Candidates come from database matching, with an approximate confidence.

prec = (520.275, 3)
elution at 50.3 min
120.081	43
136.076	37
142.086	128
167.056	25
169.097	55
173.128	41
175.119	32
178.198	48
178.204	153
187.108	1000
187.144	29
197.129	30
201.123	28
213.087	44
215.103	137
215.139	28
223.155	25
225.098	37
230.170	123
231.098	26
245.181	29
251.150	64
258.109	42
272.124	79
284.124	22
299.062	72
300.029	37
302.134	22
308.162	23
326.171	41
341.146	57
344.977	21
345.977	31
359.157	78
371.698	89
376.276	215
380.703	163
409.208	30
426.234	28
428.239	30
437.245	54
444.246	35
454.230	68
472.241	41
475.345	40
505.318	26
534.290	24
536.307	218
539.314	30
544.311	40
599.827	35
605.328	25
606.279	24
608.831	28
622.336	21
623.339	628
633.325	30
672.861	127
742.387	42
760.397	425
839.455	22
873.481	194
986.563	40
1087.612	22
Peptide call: DVGAETLLHSC(cam)K(tmt)
Estimated confidence: 99%
Mods: carbamidomethylation on C11 and a TMT 6/10/11-plex tag on K12 | Chemical formula: C63[13C]4H112N17[15N]O22S | Backbone bonds with an ion: 10 of 11 | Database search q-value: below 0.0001 | Taxon: Mus musculus | Residues the ladder does not order: D1-V2
Annotated peaks: a2 = 187.11; internal-TL-CO = 187.14; internal-TL-H2O = 197.13; internal-ET-H2O = 213.09; b2 = 215.10; internal-TL = 215.14; internal-LH-CO = 223.16; internal-HS = 225.10; cleaved tag = 230.17; internal-ET = 231.10; internal-LH = 251.15; internal-GAE = 258.11; b3 = 272.12; internal-AET-H2O = 284.12; internal-AET = 302.13; internal-GAET = 359.16; y4-H2O²⁺ = 371.70; y1 = 376.28; y4²⁺ = 380.70; y5-H2O²⁺ = 428.24; y5²⁺ = 437.25; y2 = 536.31; y7²⁺ = 544.31; y8-H2O²⁺ = 599.83; y3-H2O = 605.33; y8²⁺ = 608.83; y3 = 623.34; y10²⁺ = 672.86; y4-H2O = 742.39; y4 = 760.40; y5 = 873.48; y6 = 986.56; y7 = 1087.61

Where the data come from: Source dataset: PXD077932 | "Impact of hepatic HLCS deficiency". Derived from Mus musculus. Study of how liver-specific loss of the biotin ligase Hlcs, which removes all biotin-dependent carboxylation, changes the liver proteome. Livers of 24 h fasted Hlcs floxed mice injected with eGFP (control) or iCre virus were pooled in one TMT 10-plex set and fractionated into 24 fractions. The sample: run type: fraction series; material: liver; genotype: Hlcs floxed; time: 24 h fasted; tmt mix: eGFP-injected control and iCre-injected Hlcs liver knockout; fraction: 20. Digest: trypsin. Fragmentation by HCD; spectra measured on Orbitrap Fusion Lumos.